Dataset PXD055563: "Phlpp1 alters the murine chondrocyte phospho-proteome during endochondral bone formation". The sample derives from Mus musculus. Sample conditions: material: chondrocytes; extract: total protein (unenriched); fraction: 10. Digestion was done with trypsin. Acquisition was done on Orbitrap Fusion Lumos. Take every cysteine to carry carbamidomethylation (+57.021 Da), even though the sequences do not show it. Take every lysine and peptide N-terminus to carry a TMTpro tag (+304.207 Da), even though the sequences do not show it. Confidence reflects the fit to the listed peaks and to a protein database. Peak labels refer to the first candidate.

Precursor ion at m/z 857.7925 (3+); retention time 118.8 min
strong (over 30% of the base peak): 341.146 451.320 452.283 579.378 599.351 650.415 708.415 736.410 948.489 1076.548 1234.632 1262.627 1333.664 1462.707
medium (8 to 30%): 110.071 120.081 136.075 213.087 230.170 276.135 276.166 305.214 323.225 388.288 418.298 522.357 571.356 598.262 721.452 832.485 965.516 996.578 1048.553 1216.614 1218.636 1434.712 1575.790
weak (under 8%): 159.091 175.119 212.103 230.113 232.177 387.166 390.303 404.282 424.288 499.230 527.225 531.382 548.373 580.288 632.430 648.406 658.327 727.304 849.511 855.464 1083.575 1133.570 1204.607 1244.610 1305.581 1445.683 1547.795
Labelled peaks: 451.320 [y(1) +K], 522.357 [y(2) +A], 579.378 [y(3) +G], 650.415 [y(4) +A], 721.452 [y(5) +A], 849.511 [y(6) +Q], 996.578 [y(7) +F], 452.283 [b(1) +F], 599.351 [b(2) +F], 736.410 [b(3) +H], 948.489 [b(5) +PD], 1076.548 [b(6) +Q], 1262.627 [b(7) +W], 1333.664 [b(8) +A], 1462.707 [b(9) +E], 1575.790 [b(10) +L], 832.485 [y(6)-NH3], 1244.610 [b(7)-H2O], 658.327 [b(8)-H2O 2+], 1445.683 [b(9)-NH3], 424.288 [a(1)], 571.356 [a(2)], 708.415 [a(3)], 1048.553 [a(6)], 1234.632 [a(7)], 1434.712 [a(9)], 1547.795 [a(10)], 213.087 [int PD], 276.135 [int FQ], 341.146 [int PDQ], 387.166 [int WAE], 527.225 [int PDQW], 598.262 [int PDQWA], 727.304 [int PDQWAE], 110.071 [H immonium], 120.081 [F immonium], 159.091 [W immonium], 305.214 [whole tag]
Candidate: FFHPDQWAELFQAAGAK (secure, 99%)
Elemental formula: C110[13C]14H177N25[15N]4O30
Theoretical neutral mass: 2570.3567 Da
Mass error: -0.4 ppm
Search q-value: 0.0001
Taxon: Mus musculus